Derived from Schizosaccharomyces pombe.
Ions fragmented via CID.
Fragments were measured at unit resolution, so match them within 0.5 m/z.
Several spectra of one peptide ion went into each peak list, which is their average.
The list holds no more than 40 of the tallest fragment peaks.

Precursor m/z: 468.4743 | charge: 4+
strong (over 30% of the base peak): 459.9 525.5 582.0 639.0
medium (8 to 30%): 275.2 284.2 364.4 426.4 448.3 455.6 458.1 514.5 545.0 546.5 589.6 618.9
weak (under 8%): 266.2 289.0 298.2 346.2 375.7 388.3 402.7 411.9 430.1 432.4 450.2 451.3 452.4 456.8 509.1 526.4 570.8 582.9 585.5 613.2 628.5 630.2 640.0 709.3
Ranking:
1. QAM[Oxidation]TFNLDALHEHAEK - 99%
Formula: C80H123N23O27S; Monoisotopic mass: 1869.8679 Da; Intensity explained: 39%; Order not shown by the fragments: Q1-T4, D8-H11, E12-K16
Peak identities:
y11(3+)	426.4
b4	448.3
y9(2+)	525.5
y10(2+)	582.0
y5	613.2
y11(2+)	639.0
b6	709.3